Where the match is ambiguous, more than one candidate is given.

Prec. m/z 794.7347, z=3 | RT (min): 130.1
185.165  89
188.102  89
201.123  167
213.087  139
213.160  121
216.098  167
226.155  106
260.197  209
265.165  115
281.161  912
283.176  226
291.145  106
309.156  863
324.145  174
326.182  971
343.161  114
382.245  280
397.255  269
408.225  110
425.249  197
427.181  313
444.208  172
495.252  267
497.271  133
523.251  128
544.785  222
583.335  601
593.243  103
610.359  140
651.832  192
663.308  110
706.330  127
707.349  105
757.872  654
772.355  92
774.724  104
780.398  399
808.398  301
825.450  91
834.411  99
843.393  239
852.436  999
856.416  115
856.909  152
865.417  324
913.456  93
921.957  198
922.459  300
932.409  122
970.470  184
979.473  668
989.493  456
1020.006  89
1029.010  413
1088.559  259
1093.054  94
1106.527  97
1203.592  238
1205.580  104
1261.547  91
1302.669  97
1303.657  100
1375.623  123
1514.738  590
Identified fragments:
m/z 260.197: y2 +LK
m/z 397.255: y3 +H
m/z 583.335: y4 +W
m/z 852.436: y7 +GPD
m/z 989.493: y8 +H
m/z 495.252: y8++
m/z 1088.559: y9 +V
m/z 544.785: y9++
m/z 1203.592: y10 +D
m/z 1302.669: y11 +V
m/z 651.832: y11++
m/z 1514.738: y13 +PD
m/z 757.872: y13++
m/z 808.398: y14++ +T
m/z 865.417: y15++ +N
m/z 921.957: y16++ +I
m/z 979.473: y17++ +D
m/z 1029.010: y18++ +V
m/z 1093.054: y19++ +K
m/z 326.182: b3 +(+43.01)-GPK
m/z 425.249: b4 +V
m/z 856.416: y15-H2O++
m/z 856.909: y15-NH3++
m/z 970.470: y17-H2O++
m/z 1020.006: y18-H2O++
m/z 309.156: b3-NH3
m/z 408.225: b4-NH3
m/z 523.251: b5-NH3
m/z 188.102: int(NT-CO)
m/z 213.087: int(PD)
m/z 216.098: int(NT)
m/z 226.155: int(PK)
m/z 324.145: int(WH)
m/z 343.161: int(DIN)
m/z 427.181: int(PDVD)
m/z 444.208: int(DINT)
m/z 663.308: int(PDVDVH)
m/z 922.459: y16++ iso1
Match: (+43.01)-GPKVDINTPDVDVHGPDWHLK
Est. probability: 99%
Alternative assignments: none close
Molecular formula: C106H160N30O33
Calculated mass: 2381.1764 Da
Precursor error: +2.5 ppm
Bonds covered: 15 of 20
Protein: Neuroblast differentiation-associated protein AHNAK (AHNAK, Q09666)
Measured neutral mass: 2381.182 Da

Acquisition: Sample origin: Homo sapiens. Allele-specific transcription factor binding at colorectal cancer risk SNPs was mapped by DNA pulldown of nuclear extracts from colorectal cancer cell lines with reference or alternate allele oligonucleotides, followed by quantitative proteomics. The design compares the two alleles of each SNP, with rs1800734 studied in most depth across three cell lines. Recorded for this sample: strain: LoVo. Peptides were produced with trypsin as the protease. Precursors were fragmented using HCD.